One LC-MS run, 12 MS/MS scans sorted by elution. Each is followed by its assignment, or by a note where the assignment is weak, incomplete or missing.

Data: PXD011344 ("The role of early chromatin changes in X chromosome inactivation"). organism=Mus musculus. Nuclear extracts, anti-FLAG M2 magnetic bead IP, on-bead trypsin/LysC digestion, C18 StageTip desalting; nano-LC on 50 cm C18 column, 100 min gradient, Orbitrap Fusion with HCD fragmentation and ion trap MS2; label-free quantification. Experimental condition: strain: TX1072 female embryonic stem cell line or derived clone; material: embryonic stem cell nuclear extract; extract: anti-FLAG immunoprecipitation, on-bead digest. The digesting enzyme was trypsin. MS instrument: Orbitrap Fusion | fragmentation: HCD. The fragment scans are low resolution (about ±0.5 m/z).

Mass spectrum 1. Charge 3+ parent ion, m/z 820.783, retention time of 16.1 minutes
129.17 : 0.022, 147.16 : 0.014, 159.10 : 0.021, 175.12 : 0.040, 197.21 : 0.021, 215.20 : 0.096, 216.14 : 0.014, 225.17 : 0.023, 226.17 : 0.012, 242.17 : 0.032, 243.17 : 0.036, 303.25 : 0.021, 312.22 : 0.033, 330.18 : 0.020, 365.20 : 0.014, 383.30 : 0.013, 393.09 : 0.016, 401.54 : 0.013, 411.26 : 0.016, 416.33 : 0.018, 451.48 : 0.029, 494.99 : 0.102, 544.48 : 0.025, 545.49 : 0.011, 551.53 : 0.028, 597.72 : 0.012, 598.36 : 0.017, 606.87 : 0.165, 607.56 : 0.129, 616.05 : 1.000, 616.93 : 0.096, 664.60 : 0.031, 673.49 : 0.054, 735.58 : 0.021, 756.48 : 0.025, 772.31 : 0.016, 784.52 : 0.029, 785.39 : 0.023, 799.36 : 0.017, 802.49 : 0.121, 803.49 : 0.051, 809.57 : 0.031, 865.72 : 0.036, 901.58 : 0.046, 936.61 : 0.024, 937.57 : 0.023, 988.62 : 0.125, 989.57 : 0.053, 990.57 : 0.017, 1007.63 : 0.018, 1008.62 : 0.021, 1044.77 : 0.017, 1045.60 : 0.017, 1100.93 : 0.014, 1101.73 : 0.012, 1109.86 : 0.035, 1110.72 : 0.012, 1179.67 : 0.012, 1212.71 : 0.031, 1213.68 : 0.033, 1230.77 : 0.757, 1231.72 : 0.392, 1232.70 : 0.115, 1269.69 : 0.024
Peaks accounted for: none made
Assignment: unidentified

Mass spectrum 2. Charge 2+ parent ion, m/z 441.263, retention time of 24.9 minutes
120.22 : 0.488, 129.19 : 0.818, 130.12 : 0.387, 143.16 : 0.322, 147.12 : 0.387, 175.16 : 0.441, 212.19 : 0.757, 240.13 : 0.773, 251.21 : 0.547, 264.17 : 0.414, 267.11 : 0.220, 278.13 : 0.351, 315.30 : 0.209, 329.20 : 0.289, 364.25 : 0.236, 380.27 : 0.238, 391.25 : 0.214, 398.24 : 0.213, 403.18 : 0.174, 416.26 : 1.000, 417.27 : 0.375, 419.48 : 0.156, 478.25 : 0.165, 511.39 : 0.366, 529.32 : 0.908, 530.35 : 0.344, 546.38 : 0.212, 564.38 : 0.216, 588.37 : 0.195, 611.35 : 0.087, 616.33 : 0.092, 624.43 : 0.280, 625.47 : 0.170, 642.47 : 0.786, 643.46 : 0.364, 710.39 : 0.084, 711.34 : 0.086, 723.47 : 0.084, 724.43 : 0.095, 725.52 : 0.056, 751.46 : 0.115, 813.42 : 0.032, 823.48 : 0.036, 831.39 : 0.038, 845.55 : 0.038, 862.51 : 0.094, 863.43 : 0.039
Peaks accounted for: none made
Assignment: none found

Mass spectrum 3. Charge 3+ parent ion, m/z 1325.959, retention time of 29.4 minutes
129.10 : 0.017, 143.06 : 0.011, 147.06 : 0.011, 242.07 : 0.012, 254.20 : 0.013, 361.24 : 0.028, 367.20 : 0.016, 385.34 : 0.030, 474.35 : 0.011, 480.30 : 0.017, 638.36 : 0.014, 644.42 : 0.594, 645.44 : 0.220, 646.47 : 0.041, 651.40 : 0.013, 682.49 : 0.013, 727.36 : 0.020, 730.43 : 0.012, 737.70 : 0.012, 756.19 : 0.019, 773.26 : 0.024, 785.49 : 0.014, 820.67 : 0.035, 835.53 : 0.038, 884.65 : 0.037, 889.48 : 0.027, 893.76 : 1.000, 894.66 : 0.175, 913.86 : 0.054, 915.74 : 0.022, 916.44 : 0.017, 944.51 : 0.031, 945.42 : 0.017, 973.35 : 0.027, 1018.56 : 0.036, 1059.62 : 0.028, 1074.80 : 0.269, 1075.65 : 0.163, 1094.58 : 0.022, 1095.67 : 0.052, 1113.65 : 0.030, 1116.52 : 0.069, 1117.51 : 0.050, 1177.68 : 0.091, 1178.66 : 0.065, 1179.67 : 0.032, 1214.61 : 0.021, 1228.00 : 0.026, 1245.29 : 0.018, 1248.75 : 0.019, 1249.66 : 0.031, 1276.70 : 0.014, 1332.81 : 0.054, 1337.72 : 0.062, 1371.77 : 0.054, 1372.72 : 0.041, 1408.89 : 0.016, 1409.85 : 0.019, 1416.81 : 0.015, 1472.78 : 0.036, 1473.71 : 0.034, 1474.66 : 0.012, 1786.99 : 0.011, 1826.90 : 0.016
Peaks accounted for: none made
Assignment: not identified

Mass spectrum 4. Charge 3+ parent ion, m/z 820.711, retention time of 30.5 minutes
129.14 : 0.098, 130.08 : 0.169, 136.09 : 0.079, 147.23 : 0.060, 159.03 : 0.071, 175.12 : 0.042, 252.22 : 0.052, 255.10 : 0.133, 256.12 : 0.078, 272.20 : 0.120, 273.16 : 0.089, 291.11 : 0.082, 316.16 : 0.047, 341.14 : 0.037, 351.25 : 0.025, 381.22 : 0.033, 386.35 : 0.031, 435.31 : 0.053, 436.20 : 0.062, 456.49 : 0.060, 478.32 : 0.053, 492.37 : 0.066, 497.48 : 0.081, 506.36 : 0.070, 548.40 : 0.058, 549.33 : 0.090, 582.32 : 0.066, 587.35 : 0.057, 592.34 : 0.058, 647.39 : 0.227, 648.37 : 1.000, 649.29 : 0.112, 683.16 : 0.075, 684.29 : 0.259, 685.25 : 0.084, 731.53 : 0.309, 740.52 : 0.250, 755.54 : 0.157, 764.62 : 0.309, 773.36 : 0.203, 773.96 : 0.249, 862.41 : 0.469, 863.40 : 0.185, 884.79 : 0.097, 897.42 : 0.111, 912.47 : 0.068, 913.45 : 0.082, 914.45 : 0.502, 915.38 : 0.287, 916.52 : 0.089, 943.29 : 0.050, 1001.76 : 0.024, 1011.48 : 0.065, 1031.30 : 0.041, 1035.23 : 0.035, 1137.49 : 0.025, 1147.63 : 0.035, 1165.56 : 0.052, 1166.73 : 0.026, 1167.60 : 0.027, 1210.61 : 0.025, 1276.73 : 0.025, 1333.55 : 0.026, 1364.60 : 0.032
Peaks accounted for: 175.12 is y1+, 592.34 is y11++, 684.29 is b6+, 912.47 is b8+, 1011.48 is b9+, 506.36 is b9++, 1364.60 is b12+, 1165.56 is y11-H2O+, 497.48 is y9++ or b9-H2O++, 136.09 is Imm-Y, 685.25 is b6+ M+1, 1166.73 is y11-H2O+ M+1
Assignment: GMKETHMPVYCSCAGDFTLTIR (prob. 0.40)

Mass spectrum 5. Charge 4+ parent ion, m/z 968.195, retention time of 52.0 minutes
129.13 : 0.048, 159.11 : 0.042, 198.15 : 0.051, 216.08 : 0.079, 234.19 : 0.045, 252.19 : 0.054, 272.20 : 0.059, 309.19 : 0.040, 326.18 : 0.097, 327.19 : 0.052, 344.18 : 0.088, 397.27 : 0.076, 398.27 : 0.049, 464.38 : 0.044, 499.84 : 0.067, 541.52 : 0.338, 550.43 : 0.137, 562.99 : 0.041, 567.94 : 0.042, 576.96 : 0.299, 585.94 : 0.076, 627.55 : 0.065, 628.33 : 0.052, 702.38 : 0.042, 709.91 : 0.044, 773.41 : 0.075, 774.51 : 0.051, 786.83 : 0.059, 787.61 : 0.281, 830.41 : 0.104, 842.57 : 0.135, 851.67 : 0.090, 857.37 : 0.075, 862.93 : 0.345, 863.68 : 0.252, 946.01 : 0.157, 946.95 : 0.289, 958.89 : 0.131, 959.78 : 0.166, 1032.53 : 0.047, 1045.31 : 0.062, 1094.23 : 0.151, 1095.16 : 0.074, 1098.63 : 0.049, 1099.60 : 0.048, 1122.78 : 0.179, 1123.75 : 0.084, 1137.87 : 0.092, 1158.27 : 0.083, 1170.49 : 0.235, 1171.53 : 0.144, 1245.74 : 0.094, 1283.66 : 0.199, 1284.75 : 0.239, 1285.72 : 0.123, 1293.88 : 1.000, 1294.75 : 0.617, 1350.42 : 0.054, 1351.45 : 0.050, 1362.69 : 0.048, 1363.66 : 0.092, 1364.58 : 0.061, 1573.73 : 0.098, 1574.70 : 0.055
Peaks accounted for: none made
Assignment: no reliable match

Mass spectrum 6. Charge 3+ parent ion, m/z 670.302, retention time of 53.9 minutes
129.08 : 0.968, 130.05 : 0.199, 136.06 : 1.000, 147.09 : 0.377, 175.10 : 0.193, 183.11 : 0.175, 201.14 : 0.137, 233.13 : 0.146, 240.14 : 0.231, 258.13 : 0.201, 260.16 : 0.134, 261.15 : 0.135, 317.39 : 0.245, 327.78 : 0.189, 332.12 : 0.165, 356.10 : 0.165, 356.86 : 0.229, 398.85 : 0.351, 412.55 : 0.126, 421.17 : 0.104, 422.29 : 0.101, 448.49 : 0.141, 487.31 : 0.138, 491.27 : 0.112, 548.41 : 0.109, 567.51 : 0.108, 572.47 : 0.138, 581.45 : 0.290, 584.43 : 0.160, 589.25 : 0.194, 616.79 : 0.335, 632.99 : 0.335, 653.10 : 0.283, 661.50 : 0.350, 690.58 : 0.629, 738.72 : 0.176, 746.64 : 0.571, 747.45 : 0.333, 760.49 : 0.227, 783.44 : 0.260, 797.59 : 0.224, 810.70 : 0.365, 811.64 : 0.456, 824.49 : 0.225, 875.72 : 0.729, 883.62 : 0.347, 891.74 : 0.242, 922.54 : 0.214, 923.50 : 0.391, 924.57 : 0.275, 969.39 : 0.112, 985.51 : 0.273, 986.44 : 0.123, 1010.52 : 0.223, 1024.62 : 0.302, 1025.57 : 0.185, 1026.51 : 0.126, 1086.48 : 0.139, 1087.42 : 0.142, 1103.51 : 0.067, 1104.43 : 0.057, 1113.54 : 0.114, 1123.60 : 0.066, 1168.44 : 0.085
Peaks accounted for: none made
Assignment: unknown

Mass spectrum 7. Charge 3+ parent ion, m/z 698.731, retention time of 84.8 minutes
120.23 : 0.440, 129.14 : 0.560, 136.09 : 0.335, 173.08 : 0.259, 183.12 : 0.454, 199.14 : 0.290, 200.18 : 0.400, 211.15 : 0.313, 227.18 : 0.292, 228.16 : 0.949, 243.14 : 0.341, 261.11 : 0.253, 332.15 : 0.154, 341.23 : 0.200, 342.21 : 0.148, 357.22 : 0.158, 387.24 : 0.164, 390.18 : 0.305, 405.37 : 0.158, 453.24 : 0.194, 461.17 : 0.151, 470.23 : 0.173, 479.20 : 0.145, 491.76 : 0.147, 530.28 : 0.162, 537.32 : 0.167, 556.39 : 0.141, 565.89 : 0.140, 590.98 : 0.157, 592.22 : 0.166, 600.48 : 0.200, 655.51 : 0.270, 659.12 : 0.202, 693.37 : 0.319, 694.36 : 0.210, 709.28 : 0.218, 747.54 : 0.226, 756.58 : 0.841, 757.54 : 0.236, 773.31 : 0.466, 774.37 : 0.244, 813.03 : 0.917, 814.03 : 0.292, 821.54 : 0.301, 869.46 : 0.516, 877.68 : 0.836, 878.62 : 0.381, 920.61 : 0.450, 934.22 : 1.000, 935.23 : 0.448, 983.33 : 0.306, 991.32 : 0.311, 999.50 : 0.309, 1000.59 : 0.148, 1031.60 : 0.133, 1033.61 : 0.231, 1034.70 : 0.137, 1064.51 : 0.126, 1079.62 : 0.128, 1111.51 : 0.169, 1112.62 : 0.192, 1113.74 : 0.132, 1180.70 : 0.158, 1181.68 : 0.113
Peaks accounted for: none made
Assignment: no confident match

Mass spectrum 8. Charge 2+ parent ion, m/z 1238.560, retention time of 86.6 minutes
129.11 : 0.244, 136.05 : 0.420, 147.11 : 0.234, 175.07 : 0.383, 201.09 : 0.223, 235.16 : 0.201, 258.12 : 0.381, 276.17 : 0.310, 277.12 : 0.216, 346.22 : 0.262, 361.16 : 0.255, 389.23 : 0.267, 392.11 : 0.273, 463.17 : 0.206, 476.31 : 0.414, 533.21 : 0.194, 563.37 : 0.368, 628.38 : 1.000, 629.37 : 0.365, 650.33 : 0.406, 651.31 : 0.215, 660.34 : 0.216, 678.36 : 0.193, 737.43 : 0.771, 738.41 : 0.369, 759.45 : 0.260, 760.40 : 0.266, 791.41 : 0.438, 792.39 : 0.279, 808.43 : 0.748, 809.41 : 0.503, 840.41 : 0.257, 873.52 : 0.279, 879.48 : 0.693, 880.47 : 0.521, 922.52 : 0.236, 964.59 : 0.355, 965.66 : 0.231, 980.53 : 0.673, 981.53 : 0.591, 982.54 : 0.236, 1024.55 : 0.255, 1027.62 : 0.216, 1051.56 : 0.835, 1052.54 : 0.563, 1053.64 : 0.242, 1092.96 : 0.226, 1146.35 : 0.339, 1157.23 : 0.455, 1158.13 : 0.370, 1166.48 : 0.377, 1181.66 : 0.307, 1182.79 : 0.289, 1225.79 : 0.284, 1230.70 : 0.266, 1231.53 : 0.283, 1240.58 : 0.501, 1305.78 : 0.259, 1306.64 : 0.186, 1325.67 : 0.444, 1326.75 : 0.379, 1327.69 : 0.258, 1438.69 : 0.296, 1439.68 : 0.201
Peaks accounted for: none made
Assignment: not identified

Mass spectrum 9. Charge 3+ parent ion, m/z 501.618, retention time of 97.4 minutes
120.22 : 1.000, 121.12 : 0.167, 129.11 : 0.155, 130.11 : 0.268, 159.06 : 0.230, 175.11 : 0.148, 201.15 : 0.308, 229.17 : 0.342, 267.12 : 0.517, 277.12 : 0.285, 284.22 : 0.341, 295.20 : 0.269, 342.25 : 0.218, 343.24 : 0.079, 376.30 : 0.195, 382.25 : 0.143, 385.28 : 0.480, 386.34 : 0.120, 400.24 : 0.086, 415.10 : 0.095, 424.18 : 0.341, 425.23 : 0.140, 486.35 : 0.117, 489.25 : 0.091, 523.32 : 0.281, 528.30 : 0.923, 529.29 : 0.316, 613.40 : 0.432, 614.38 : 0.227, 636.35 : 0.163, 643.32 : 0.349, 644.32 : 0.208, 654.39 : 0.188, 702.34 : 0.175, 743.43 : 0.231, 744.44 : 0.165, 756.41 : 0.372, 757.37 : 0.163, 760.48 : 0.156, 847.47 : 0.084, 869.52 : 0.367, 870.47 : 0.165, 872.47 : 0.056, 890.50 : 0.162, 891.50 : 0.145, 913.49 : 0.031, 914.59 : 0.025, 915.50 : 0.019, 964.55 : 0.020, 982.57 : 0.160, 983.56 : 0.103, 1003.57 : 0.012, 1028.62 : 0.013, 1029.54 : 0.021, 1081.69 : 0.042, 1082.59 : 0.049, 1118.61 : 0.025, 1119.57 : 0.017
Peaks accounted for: 175.11 is y1+, 385.28 is y3+, 613.40 is y5+, 760.48 is y6+, 847.47 is y7+, 424.18 is y7++, 743.43 is b6+, 890.50 is b7+, 1003.57 is b8+, 1118.61 is b9+, 872.47 is b7-H2O+, 120.22 is Imm-F, 159.06 is Imm-W, 386.34 is y3+ M+1, 614.38 is y5+ M+1, 1119.57 is b9+ M+1
Assignment: KLDLWSFLDIPR (prob. 0.90)

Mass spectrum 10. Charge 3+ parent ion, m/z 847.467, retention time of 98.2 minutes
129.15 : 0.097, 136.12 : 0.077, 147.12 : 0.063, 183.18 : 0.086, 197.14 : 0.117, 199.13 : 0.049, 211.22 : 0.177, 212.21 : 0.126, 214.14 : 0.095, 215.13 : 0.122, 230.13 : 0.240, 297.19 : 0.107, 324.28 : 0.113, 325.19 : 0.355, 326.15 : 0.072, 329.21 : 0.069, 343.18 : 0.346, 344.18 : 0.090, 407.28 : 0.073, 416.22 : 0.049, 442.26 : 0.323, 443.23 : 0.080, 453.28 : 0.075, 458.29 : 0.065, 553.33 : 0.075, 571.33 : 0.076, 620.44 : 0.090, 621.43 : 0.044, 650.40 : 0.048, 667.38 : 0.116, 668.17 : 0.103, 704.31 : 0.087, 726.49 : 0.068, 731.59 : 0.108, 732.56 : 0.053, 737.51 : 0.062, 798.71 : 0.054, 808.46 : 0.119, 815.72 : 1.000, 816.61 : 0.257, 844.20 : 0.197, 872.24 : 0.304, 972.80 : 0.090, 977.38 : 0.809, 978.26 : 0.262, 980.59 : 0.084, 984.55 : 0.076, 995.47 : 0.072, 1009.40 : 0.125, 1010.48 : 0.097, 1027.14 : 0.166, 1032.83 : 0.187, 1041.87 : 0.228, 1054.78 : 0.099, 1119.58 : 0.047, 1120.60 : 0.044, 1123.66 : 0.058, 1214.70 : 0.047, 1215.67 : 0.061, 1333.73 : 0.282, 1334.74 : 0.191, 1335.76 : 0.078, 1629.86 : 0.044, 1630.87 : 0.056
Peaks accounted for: 872.24 is y14++, 230.13 is b2+, 343.18 is b3+, 442.26 is b4+, 1119.58 is b19++, 1333.73 is y11-H2O+, 667.38 is y11-H2O++, 984.55 is y16-H2O++, 325.19 is b3-H2O+, 650.40 is b6-H2O+, 808.46 is y13++ or b14++, 136.12 is Imm-Y, 443.23 is b4+ M+1, 1334.74 is y11-H2O+ M+1
Assignment: KTLVIIEKTYSLLLDVEDYER (prob. 0.45)

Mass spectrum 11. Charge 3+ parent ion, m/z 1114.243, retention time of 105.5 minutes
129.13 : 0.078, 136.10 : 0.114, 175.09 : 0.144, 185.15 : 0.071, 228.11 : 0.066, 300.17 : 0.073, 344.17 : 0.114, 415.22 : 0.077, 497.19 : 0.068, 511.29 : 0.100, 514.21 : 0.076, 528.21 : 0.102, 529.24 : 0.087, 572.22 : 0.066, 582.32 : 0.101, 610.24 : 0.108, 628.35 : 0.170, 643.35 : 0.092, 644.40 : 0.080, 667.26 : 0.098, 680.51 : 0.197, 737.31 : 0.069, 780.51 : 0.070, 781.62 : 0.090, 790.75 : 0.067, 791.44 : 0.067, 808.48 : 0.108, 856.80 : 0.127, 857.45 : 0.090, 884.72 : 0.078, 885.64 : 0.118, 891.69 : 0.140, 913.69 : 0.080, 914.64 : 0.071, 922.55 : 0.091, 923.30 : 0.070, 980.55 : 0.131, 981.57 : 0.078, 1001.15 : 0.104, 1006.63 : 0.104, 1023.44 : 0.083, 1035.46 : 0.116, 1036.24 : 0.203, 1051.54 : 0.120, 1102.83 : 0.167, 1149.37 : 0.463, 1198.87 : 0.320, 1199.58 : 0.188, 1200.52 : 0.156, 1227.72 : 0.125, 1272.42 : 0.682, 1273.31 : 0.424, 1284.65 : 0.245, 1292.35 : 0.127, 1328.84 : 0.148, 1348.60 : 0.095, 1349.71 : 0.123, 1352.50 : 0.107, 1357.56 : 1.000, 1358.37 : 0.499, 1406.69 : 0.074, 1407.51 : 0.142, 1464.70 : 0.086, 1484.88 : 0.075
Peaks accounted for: 175.09 is y1+, 856.80 is y16++, 1035.46 is y19++, 1149.37 is y22++, 1198.87 is y23++, 1272.42 is y24++, 1328.84 is y25++, 1357.56 is y26++, 1464.70 is y28++, 185.15 is b2+, 528.21 is b6+, 667.26 is b8-NH3+, 780.51 is b9-NH3+, 511.29 is y4-H2O+ or b6-NH3+, 610.24 is b7-NH3+ or y17+++
Assignment: LAGGNDVGIFVAGVLEDSPAAKEGLEEGDQILR isolated at M+1 (prob. 0.90)

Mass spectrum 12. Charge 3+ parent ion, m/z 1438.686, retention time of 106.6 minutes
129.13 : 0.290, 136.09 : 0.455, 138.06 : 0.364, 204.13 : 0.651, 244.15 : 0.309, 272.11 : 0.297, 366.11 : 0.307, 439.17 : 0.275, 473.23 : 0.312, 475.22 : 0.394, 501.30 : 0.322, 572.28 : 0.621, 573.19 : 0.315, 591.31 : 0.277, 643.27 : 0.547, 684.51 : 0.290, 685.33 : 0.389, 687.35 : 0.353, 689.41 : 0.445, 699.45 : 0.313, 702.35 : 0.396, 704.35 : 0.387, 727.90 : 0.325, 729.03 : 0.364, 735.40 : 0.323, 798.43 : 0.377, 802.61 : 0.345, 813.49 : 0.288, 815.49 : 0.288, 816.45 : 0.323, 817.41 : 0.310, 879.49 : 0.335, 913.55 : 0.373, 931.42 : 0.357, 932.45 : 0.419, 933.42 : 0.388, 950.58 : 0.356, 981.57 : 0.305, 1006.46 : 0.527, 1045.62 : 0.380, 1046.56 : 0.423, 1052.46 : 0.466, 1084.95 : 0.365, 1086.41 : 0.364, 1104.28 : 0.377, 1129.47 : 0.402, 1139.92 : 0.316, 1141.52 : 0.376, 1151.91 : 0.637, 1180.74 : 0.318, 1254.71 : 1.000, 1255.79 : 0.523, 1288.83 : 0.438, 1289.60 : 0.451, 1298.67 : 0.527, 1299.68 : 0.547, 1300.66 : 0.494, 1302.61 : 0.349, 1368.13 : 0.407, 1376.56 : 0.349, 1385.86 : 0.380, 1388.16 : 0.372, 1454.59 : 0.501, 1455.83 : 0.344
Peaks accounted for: none made
Assignment: no reliable match